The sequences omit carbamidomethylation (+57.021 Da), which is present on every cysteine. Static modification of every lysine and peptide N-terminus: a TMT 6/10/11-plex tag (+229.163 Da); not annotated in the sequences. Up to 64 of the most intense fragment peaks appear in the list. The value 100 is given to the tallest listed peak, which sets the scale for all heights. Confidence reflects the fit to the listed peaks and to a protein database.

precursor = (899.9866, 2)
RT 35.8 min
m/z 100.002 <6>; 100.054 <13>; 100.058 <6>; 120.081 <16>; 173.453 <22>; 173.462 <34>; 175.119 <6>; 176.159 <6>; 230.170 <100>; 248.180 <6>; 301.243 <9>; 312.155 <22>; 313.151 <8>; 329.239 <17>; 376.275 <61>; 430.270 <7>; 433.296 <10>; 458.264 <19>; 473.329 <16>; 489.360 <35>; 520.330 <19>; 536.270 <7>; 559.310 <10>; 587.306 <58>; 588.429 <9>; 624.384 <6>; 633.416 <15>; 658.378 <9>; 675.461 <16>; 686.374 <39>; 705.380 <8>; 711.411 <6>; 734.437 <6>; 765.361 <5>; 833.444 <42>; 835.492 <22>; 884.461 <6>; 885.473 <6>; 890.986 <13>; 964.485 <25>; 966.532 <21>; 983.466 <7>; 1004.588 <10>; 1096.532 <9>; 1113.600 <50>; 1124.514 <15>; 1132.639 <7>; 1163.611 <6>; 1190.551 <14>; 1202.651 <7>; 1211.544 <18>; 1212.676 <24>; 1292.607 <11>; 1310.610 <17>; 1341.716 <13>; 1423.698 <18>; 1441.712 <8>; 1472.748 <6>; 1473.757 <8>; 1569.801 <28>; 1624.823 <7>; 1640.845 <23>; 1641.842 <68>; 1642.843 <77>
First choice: PMEVFMCSVLK
Estimated confidence: confident
Formula: C75[13C]8H137N15[15N]2O20S3 | Precursor error: -0.6 ppm | Matched intensity: 56% | Bonds covered: 10 of 10 | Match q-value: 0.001 | Protein match: Small COPII coat GTPase SAR1A (SAR1A, Q9NR31) | Species: Homo sapiens | Observed mass: 1797.959 Da | Order not fixed by the main ion series: none
Peak identities: 376.275 [y1]; 489.360 [y2]; 588.429 [y3]; 675.461 [y4]; 835.492 [y5]; 966.532 [y6]; 1113.600 [y7]; 1212.676 [y8]; 1341.716 [y9]; 1472.748 [y10]; 458.264 [b2]; 587.306 [b3]; 686.374 [b4]; 833.444 [b5]; 964.485 [b6]; 1124.514 [b7]; 1211.544 [b8]; 1310.610 [b9]; 1423.698 [b10]; 1292.607 [b9-H2O]; 430.270 [a2]; 559.310 [a3]; 658.378 [a4]; 890.986 [precursor-H2O^2]; 120.081 [imm F]; 230.170 [tag ion]; 1473.757 [y10 13C]

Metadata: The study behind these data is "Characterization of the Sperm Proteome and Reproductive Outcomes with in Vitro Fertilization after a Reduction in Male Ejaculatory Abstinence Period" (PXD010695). Sampled organism(s): Homo sapiens. Sample conditions: material: sperm from semen; clinical group: normal. Digest: trypsin. Measured on Orbitrap Fusion (HCD).